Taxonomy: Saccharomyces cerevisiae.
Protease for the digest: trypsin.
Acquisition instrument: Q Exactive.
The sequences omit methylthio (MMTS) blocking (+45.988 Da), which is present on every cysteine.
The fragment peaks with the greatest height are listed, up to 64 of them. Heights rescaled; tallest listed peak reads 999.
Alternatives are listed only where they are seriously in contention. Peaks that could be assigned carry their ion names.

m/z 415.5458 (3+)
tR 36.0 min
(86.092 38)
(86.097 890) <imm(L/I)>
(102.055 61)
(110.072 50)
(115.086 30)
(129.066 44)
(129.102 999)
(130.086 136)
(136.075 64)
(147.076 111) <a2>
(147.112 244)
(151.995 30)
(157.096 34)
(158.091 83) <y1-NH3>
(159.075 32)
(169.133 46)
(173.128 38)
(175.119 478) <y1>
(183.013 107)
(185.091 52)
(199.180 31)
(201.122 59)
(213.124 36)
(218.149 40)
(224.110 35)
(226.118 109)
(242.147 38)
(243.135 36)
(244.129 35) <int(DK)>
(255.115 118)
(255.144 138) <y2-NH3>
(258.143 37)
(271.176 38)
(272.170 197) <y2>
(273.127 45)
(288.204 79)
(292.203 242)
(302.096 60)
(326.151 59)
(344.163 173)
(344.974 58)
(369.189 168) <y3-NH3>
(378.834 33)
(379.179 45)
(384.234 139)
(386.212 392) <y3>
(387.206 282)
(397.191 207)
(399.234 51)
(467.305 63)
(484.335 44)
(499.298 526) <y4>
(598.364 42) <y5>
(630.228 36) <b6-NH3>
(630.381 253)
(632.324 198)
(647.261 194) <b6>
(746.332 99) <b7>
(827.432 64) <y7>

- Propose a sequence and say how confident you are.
  SSDKDNVINPR - very strong, 99%

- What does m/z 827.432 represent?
  The identity of the m/z 827.432 peak is y7: the last 7 residues (DNVINPR), charge 1+.